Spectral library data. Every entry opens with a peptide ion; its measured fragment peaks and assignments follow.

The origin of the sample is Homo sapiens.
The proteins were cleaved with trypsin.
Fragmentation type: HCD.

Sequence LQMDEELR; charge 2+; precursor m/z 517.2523
(101.071 7) <imm Q>
(110.072 5)
(129.066 13)
(129.103 22)
(130.087 9)
(131.118 30)
(133.043 20)
(147.113 27)
(152.034 7)
(158.093 6) <y1-17>
(167.082 7)
(169.061 22)
(175.119 14) <y1>
(176.020 6)
(178.053 28)
(186.088 29)
(187.144 7)
(199.181 39)
(208.097 6)
(210.025 18)
(214.101 19)
(215.139 7)
(218.150 5)
(225.123 15) <b2-17>
(227.175 21)
(230.077 18)
(240.134 7)
(241.921 5)
(242.096 15)
(242.150 32) <b2>
(260.197 6)
(261.156 6)
(265.961 24)
(267.957 15)
(275.171 30)
(288.203 19) <y2>
(302.208 24)
(329.093 5)
(332.103 9)
(346.119 6)
(347.949 9)
(349.943 13)
(351.998 5)
(366.843 5)
(388.256 11)
(402.127 10)
(422.934 7)
(440.954 6)
(451.707 7) <y7-18^2+>
(460.161 7)
(500.288 9)
(546.288 15) <y4>
(605.311 7)
(661.316 17) <y5>
(687.377 33)
(703.375 6)
(704.385 11)
(792.356 100) <y6>
(847.410 43)
(849.405 6)
(903.385 20) <y7-17>
(920.417 11) <y7>
(923.451 8)
(1024.488 6)
Chance of being right: 0.99

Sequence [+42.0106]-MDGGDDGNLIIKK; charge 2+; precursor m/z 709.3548
(104.054 23) <imm M>
(105.051 12)
(120.127 10)
(126.055 19)
(126.092 13)
(127.428 10)
(129.103 44) <y1-18>
(144.929 11)
(146.063 64) <a1>
(147.113 30) <y1>
(148.160 9)
(160.043 16)
(171.839 12)
(172.452 10)
(173.056 26) <internal DG>
(174.058 92) <b1>
(175.400 10)
(178.053 100)
(187.070 15)
(192.204 11)
(204.087 16)
(205.016 12)
(210.026 65)
(275.208 47) <y2>
(285.517 11)
(289.085 31) <b2>
(302.202 32)
(302.223 22)
(341.408 11)
(345.105 27) <internal DGGD>
(346.107 28) <b3>
(388.293 42) <y3>
(424.466 12)
(424.539 21)
(501.376 19) <y4>
(510.844 10)
(536.804 15) <y10^2+>
(546.880 11)
(565.313 67) <y11^2+>
(572.203 9)
(580.096 12)
(622.827 100) <y12^2+>
(632.184 10)
(682.356 11)
(700.349 15) <parent-18^2+>
(744.284 13)
(785.525 28) <y7>
(900.551 30) <y8>
(917.327 43) <b9>
(956.909 12)
(962.432 12)
(1015.575 30) <y9>
(1129.619 38) <y11>
(1244.648 53) <y12>
Chance of being right: 0.99

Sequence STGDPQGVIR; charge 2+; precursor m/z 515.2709
(101.072 1) <imm Q>
(102.056 3)
(110.072 2)
(116.071 18)
(120.081 4)
(129.067 2)
(129.103 6)
(143.082 19)
(147.113 2)
(156.777 1)
(157.061 2)
(158.092 2) <y1-17>
(161.092 27) <a2>
(171.077 7) <b2-18>
(173.056 3) <internal GD>
(173.092 2)
(175.119 12) <y1>
(178.054 2)
(186.029 1)
(189.087 32) <b2>
(201.124 5)
(201.247 1)
(203.850 8)
(210.026 3)
(226.119 7) <internal PQ>
(228.098 10) <b3-18>
(229.118 2)
(246.109 3) <b3>
(250.018 4)
(252.014 2)
(256.093 2) <internal TGD-18>
(274.104 6) <internal TGD>
(276.168 2)
(288.204 6) <y2>
(300.468 1)
(302.205 5)
(302.223 2)
(326.692 2) <y6-17^2+>
(335.206 36) <y6^2+>
(343.126 7) <b4-18>
(361.135 9) <b4>
(392.719 2) <y7^2+>
(424.599 2)
(444.294 14) <y4>
(448.734 2)
(466.733 2)
(496.864 2)
(499.842 4)
(501.021 2)
(506.264 8) <parent-18^2+>
(506.676 2)
(506.759 5) <parent-17^2+>
(519.254 3)
(572.354 6) <y5>
(652.378 2) <y6-17>
(669.405 100) <y6>
(686.376 2)
(688.380 2)
(784.433 6) <y7>
(841.454 34) <y8>
(904.403 2)
Chance of being right: 0.99

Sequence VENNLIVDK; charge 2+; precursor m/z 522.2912
(102.056 3) <imm E>
(104.017 2)
(110.072 4)
(115.022 5)
(129.103 6) <y1-18>
(130.087 2) <y1-17>
(134.027 2)
(136.076 2)
(137.060 4)
(142.032 3)
(143.017 2)
(147.113 4) <y1>
(155.070 4)
(157.134 2)
(160.043 15)
(161.027 6)
(167.056 1)
(178.053 100)
(180.049 4)
(185.129 2)
(196.064 3)
(201.124 21) <a2>
(204.400 2)
(205.036 3)
(210.026 14)
(218.984 1)
(228.068 2)
(229.053 9)
(229.094 2)
(229.118 9) <b2>
(246.080 13)
(251.150 4)
(262.140 5) <y2>
(299.062 2)
(300.062 3)
(301.060 3)
(302.209 2)
(310.060 4)
(312.040 2)
(320.063 8)
(328.004 3)
(337.089 9)
(338.073 7)
(342.178 5) <internal NNL>
(355.099 13)
(357.096 2)
(361.209 6) <y3>
(455.263 3) <internal NNLI>
(474.293 5) <y4>
(479.261 1)
(487.037 2)
(488.024 1)
(544.315 2)
(587.378 2) <y5>
(673.363 2)
(701.420 3) <y6>
(760.396 3)
(764.359 1)
(798.432 2) <y7-17>
(815.464 11) <y7>
(861.445 3)
(926.498 2) <y8-18>
(927.481 2) <y8-17>
(944.504 6) <y8>
Chance of being right: 0.99

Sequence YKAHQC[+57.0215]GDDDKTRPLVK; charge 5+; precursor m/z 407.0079
(101.072 4) <imm Q>
(102.056 13)
(110.072 9) <imm H>
(119.049 6)
(126.092 46)
(129.066 5)
(129.103 100) <y1-18>
(130.050 7)
(130.087 26) <y1-17>
(136.076 78) <imm Y>
(147.113 27) <y1>
(148.061 28)
(204.272 6)
(209.103 13)
(226.119 5)
(246.182 5) <y2>
(247.144 5)
(253.167 5)
(257.114 18)
(266.161 9)
(270.193 5)
(275.517 14)
(281.193 10) <y7^3+>
(282.145 4)
(313.531 8)
(313.859 8)
(318.166 14)
(319.535 45) <y8^3+>
(333.190 7)
(334.199 7)
(357.237 23) <y6^2+>
(357.877 8) <y9^3+>
(369.226 5)
(391.748 5)
(398.205 6)
(403.804 5)
(417.959 5)
(421.285 9) <y7^2+>
(435.719 14)
(435.969 18)
(459.231 5)
(463.486 13)
(463.736 15)
(467.743 5)
(467.992 9)
(468.572 6) <y12^3+>
(478.799 5) <y8^2+>
(480.704 7) <b8^2+>
(495.268 15)
(497.284 6)
(499.299 21)
(500.261 6) <b4>
(505.255 5)
(505.584 13)
(512.295 27)
(514.312 18)
(532.261 4)
(536.314 6) <y9^2+>
(538.218 15) <b9^2+>
(567.361 7)
(622.337 7) <y11^2+>
(665.374 13)
(667.391 14)
(784.268 6)
Chance of being right: 0.99